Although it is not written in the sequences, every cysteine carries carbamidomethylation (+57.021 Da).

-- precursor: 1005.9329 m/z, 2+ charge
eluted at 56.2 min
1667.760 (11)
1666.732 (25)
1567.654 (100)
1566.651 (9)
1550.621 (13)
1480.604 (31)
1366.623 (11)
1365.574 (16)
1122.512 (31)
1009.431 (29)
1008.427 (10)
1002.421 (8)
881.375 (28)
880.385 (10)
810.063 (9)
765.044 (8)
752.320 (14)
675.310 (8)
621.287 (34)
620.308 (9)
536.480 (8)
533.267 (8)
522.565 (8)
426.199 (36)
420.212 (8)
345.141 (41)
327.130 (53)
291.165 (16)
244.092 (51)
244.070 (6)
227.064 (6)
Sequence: DQTVSDNELQEMSNQ[+0.9840]GSK
Confidence: 80%
Next best: DQTVSDNELQEMSN[+0.9840]QGSK (confidence 20%)
Same sequence; the site is what is uncertain.
Source protein: Clusterin (CLU, P10909); Taxon: Homo sapiens; Precursor neutral mass: 2009.851 Da
Fragment annotation (first sequence):
1667.760 (11) "n/a"
1666.732 (25) "y15"
1567.654 (100) "y14"
1566.651 (9) "n/a"
1550.621 (13) "y14-NH3"
1480.604 (31) "y13"
1366.623 (11) "n/a"
1365.574 (16) "y12"
1122.512 (31) "y10"
1009.431 (29) "y9"
1008.427 (10) "n/a"
1002.421 (8) "b9"
881.375 (28) "y8"
880.385 (10) "n/a"
810.063 (9) "n/a"
765.044 (8) "n/a"
752.320 (14) "y7"
675.310 (8) "n/a"
621.287 (34) "y6"
620.308 (9) "n/a"
536.480 (8) "n/a"
533.267 (8) "n/a"
522.565 (8) "n/a"
426.199 (36) "b4-H2O"
420.212 (8) "y4"
345.141 (41) "b3"
327.130 (53) "b3-H2O"
291.165 (16) "y3"
244.092 (51) "b2"
244.070 (6) "n/a"
227.064 (6) "b2-NH3"

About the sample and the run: The sample is from Homo sapiens. Conditions of this sample: material: cerebrospinal fluid microvesicles. Which fragmentation method? HCD.